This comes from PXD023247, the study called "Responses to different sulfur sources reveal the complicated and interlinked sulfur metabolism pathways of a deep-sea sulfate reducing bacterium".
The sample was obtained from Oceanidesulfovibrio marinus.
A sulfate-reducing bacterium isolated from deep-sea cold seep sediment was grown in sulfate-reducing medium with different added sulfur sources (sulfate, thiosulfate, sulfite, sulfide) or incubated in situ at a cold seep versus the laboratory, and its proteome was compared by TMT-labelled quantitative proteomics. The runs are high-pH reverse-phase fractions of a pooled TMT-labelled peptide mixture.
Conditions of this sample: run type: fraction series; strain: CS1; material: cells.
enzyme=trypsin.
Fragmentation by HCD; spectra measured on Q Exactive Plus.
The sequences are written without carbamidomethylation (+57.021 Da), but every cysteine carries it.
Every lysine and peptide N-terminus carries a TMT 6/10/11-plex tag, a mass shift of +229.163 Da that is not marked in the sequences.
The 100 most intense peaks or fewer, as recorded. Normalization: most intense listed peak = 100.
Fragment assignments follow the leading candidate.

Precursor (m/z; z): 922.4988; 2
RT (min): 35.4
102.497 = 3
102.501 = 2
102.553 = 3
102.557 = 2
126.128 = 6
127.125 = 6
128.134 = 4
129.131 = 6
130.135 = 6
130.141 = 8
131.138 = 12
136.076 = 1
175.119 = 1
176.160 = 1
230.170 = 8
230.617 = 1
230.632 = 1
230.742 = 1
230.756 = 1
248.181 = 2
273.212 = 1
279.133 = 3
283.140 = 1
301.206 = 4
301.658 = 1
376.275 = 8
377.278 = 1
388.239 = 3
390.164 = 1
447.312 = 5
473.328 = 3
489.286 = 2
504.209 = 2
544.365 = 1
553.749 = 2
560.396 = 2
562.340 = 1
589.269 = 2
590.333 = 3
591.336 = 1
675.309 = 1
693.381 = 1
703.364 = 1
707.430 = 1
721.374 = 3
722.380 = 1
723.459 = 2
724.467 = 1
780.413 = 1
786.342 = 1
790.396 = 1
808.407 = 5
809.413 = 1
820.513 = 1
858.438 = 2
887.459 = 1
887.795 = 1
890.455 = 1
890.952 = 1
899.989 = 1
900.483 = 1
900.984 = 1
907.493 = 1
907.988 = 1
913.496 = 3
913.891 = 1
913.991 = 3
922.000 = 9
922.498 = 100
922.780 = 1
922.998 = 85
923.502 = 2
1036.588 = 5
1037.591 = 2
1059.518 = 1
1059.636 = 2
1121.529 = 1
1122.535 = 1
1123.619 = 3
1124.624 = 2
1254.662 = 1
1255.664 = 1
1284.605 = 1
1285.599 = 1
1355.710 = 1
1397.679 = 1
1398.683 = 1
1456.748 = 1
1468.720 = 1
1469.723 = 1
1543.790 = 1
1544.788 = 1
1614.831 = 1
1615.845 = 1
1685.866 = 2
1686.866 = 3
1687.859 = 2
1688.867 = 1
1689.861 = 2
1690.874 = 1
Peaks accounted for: 376.275 y1 +K, 447.312 y2 +A, 560.396 y3 +L, 723.459 y4 +Y, 1036.588 y7 +PSE, 1123.619 y8 +S, 1254.662 y9 +M, 1355.710 y10 +T, 1456.748 y11 +T, 1543.790 y12 +S, 301.206 b1 +A, 388.239 b2 +S, 489.286 b3 +T, 590.333 b4 +T, 721.374 b5 +M, 808.407 b6 +S, 1121.529 b9 +PSE, 1284.605 b10 +Y, 1397.679 b11 +L, 1468.720 b12 +A, 703.364 b5-H2O, 790.396 b6-H2O, 273.212 a1, 562.340 a4, 693.381 a5, 780.413 a6, 913.496 precursor-H2O^2+, 922.498 precursor^2+, 136.076 imm(Y), 230.170 tag ion, 126.128 reporter, 127.125 reporter, 128.134 reporter, 129.131 reporter, 130.135 reporter, 130.141 reporter, 131.138 reporter, 377.278 y1 iso1, 591.336 b4 iso1, 722.380 b5 iso1, 724.467 y4 iso1, 809.413 b6 iso1, 913.991 precursor-H2O^2+ iso1, 922.998 precursor^2+ iso1, 923.502 precursor^2+ iso2, 1037.591 y7 iso1, 1122.535 b9 iso1, 1124.624 y8 iso1, 1255.664 y9 iso1, 1285.599 b10 iso1, 1398.683 b11 iso1, 1469.723 b12 iso1, 1544.788 y12 iso1
Interpretation: ASTTMSPSEYLAK, probability 0.99
PTMs: only the fixed ones; Monoisotopic mass: 1842.9803 Da; Error: +1.5 ppm; Bonds covered: 10 of 12; Neutral mass: 1842.983 Da